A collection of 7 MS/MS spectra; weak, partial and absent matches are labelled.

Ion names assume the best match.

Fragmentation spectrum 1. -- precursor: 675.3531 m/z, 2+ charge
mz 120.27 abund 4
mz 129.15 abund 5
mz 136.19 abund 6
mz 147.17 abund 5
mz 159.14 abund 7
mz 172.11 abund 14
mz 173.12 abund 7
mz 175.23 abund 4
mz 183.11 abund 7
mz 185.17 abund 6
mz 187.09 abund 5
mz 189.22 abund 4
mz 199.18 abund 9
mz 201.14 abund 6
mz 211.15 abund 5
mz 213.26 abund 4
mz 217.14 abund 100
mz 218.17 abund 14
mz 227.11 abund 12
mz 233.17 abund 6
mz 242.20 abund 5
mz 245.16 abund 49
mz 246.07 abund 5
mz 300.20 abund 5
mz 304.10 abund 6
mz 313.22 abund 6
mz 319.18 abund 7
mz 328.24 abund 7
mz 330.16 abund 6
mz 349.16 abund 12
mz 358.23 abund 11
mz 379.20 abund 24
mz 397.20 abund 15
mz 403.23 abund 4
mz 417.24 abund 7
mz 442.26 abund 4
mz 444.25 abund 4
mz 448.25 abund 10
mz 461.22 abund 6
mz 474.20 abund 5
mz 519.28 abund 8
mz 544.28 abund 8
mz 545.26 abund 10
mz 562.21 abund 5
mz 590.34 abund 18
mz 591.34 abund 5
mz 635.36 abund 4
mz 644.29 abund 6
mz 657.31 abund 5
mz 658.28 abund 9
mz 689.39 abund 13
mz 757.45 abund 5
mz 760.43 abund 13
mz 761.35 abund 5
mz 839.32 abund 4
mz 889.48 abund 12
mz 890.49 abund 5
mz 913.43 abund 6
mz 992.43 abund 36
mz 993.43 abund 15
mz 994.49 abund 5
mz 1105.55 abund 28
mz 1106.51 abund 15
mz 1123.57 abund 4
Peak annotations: 147.17 -> y1 +K, 218.17 -> y2 +A, 349.16 -> y3 +M, 448.25 -> y4 +V, 519.28 -> y5 +A, 689.39 -> y7 +VA, 760.43 -> y8 +A, 889.48 -> y9 +E, 992.43 -> y10 +C, 1105.55 -> y11 +L, 245.16 -> b2 +ML, 358.23 -> b3 +L, 461.22 -> b4 +C, 129.15 -> y1-H2O, 201.14 -> y2-NH3, 227.11 -> b2-H2O, 217.14 -> a2, 330.16 -> a3, 562.21 -> a5, 590.34 -> y6 or b5, 761.35 -> y8 13C, 890.49 -> y9 13C, 993.43 -> y10 13C, 1106.51 -> y11 13C
Possible identities: {"MLLCEAVAAVMAK": "99%"}

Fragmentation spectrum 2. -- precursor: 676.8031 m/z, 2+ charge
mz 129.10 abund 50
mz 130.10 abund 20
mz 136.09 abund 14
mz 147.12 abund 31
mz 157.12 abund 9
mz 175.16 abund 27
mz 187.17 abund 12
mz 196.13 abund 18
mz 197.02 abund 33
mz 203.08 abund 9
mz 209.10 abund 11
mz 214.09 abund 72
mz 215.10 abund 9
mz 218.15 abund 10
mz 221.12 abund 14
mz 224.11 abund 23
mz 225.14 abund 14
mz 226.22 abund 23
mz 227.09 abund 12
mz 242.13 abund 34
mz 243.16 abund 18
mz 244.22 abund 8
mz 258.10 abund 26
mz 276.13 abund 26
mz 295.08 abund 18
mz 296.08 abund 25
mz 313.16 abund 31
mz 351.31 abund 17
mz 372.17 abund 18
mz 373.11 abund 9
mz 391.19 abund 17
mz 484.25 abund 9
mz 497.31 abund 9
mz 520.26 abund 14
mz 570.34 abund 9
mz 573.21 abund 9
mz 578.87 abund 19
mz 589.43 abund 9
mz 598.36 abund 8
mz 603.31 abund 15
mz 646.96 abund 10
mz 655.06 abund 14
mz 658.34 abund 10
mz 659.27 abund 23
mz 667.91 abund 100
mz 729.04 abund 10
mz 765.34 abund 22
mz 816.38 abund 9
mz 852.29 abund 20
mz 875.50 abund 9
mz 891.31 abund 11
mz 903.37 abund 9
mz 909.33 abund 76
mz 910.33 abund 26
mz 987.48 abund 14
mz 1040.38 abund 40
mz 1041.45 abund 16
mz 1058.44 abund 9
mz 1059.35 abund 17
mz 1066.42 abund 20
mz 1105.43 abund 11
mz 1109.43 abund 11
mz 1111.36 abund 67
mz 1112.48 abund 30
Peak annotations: 147.12 -> y1 +K, 276.13 -> y2 +E, 391.19 -> y3 +D, 520.26 -> y4 +E, 765.34 -> y7 +SSA, 852.29 -> y8 +S, 909.33 -> y9 +G, 1040.38 -> y10 +M, 1111.36 -> y11 +A, 242.13 -> b2 +QL, 313.16 -> b3 +A, 129.10 -> y1-H2O, 258.10 -> y2-H2O, 573.21 -> y5-H2O, 891.31 -> y9-H2O, 224.11 -> b2-H2O, 295.08 -> b3-H2O, 296.08 -> b3-NH3, 484.25 -> b5-NH3, 570.34 -> b6-H2O, 658.34 -> b7-NH3, 816.38 -> b9-NH3, 1059.35 -> b11-H2O, 214.09 -> a2, 667.91 -> p-H2O++, 910.33 -> y9 13C, 1041.45 -> y10 13C, 1112.48 -> y11 13C
Possible identities: {"QLAMGSSSAEDEK": "99%"}

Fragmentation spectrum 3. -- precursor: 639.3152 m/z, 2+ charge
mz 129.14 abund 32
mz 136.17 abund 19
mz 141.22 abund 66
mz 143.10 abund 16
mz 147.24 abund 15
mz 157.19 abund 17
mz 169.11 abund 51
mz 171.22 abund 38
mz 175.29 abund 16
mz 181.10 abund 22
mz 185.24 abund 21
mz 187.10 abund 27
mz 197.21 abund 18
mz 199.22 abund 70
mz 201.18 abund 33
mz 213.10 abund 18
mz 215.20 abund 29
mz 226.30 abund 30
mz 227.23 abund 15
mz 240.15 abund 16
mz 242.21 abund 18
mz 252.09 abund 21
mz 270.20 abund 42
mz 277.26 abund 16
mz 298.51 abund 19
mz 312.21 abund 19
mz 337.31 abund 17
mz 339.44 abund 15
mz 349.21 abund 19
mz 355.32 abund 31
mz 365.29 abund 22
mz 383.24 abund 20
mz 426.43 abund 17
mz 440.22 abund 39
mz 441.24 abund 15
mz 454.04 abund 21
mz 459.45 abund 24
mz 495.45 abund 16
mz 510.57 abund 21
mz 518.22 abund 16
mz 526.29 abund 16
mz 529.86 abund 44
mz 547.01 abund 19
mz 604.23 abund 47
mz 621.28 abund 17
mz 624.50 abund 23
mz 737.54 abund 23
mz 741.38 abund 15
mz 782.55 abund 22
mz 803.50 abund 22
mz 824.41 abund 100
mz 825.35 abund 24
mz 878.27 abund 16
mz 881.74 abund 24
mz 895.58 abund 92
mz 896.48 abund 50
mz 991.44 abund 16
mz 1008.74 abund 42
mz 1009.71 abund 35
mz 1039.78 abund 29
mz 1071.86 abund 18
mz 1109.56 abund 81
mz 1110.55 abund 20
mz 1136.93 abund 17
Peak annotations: 147.24 -> y1 +K, 824.41 -> y7, 895.58 -> y8 +A, 1109.56 -> y10 +TL, 604.23 -> y11++ +P, 169.11 -> b2 +AP, 270.20 -> b3 +T, 383.24 -> b4 +L, 129.14 -> y1-H2O, 252.09 -> b3-H2O, 365.29 -> b4-H2O, 141.22 -> a2, 242.21 -> a3, 355.32 -> a4, 825.35 -> y7 13C, 896.48 -> y8 13C, 1110.55 -> y10 13C
Possible identities: {"APTLASLENCMK": "99%"}

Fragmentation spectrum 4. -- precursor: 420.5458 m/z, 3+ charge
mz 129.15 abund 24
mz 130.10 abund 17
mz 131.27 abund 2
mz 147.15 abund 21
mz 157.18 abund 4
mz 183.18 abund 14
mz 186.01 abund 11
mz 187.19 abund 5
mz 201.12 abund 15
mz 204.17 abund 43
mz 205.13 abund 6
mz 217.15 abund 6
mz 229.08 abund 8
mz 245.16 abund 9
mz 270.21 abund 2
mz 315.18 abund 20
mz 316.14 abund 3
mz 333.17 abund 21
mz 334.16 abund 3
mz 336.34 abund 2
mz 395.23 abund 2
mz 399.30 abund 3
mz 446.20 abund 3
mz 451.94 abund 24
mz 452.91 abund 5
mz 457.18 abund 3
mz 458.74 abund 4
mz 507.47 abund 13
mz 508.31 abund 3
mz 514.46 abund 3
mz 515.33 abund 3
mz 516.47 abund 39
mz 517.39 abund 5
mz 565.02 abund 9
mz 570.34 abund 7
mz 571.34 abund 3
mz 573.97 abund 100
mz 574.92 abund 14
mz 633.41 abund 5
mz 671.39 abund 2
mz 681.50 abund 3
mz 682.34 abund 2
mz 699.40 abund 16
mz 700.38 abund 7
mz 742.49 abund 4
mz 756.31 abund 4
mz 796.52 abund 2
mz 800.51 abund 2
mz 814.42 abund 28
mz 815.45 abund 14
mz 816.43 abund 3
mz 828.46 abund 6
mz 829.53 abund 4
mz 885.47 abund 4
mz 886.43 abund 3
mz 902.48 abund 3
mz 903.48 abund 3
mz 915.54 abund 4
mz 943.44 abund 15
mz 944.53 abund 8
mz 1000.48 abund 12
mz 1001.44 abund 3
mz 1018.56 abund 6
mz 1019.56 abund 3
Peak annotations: 147.15 -> y1 +K, 570.34 -> y5, 671.39 -> y6 +T, 800.51 -> y7 +E, 1000.48 -> y9 +AE, 902.48 -> b8, 451.94 -> b8++, 129.15 -> y1-H2O, 571.34 -> y5 13C, 1001.44 -> y9 13C
Possible identities: {"EEAEETNVLPK as its M+1 isotope": "60%"}

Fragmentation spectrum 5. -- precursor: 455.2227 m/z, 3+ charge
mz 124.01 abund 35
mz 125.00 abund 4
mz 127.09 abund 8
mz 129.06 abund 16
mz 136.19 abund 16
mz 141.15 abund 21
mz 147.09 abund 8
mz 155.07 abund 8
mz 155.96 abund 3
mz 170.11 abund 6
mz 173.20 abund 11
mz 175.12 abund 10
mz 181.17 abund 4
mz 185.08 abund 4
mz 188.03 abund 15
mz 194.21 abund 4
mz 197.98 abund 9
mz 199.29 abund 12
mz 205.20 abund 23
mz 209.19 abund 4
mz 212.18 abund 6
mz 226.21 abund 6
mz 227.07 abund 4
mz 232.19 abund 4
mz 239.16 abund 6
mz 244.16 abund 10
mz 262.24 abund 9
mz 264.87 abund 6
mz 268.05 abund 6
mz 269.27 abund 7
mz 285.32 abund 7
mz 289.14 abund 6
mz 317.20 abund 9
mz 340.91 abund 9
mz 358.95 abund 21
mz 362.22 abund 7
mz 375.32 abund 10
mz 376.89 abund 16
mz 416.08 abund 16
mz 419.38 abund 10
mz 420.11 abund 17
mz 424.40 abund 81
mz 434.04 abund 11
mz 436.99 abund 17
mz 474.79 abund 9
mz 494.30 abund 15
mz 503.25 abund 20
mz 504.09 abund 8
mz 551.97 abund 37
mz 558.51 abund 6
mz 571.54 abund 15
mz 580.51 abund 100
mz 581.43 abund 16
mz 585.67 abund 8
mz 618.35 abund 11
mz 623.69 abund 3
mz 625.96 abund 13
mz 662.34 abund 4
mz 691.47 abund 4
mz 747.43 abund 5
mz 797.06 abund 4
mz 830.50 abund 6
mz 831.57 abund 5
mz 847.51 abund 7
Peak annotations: none made
Possible identities: unidentified

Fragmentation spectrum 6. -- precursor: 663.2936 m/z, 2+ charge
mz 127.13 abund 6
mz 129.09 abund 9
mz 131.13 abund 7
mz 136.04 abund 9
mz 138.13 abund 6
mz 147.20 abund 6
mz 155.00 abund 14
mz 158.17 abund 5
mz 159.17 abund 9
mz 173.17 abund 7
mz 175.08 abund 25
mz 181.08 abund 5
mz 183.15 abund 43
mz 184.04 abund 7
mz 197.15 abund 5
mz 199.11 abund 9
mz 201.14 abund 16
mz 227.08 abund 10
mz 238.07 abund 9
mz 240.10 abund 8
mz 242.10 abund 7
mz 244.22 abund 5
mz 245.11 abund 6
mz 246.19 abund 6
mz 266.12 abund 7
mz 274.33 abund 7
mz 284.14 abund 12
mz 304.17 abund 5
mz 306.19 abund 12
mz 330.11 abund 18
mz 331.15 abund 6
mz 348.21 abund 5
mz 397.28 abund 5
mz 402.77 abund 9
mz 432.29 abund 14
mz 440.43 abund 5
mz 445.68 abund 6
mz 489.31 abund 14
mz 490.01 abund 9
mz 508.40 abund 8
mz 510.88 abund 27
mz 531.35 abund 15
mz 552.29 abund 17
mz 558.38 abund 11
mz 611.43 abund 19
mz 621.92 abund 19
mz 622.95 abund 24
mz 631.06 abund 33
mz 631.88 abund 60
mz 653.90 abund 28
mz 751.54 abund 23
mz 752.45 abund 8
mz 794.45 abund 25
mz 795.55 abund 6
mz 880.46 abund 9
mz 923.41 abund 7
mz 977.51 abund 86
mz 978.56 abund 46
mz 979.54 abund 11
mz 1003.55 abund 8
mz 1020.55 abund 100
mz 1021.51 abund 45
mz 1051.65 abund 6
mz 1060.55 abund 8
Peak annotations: none made
Possible identities: no reliable match

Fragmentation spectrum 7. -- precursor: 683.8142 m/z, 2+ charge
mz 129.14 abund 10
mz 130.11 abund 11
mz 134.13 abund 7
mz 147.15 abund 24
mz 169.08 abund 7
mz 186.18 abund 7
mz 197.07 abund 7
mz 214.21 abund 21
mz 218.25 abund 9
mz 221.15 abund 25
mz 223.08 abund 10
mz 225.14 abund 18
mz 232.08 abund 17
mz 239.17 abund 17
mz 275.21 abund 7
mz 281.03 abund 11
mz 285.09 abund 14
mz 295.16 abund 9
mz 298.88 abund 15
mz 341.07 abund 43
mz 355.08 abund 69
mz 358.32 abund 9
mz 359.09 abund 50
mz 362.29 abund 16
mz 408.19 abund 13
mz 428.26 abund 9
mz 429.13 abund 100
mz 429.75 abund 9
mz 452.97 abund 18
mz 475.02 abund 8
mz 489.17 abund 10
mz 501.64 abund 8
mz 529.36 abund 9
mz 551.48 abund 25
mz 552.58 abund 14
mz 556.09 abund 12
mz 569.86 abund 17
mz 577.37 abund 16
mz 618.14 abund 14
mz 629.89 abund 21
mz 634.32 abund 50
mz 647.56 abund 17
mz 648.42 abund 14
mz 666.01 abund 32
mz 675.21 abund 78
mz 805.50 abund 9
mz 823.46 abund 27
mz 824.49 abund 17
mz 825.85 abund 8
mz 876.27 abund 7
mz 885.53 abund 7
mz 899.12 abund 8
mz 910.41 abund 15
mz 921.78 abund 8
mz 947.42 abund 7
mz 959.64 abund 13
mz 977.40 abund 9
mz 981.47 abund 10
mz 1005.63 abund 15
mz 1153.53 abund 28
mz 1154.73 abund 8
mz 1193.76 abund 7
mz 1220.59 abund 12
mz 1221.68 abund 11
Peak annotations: 147.15 -> y1 +K, 218.25 -> y2 +A, 275.21 -> y3 +G, 362.29 -> y4 +S, 959.64 -> y11, 1153.53 -> y13 +GD[+21.9819], 577.37 -> y13++, 634.32 -> y14++ +N, 214.21 -> b2 +VN, 408.19 -> b4 +GD[+21.9819], 805.50 -> b9, 876.27 -> b10 +A, 1005.63 -> b11 +E, 1220.59 -> b14 +SGA, 129.14 -> y1-H2O, 130.11 -> y1-NH3, 197.07 -> b2-NH3, 186.18 -> a2, 675.21 -> p-H2O++, 1154.73 -> y13 13C, 1221.68 -> b14 13C
Possible identities: {"VNGDASPAAAESGAK plus a sodium ion in place of a proton (+21.982 Da), site not determined": "90%"}

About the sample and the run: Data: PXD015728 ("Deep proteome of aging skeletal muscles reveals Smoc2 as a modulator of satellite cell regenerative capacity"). The sample derives from Homo sapiens. For digestion, trypsin was used. Instrument = Orbitrap Fusion Lumos. Expect fragment mass errors of up to 0.5 m/z.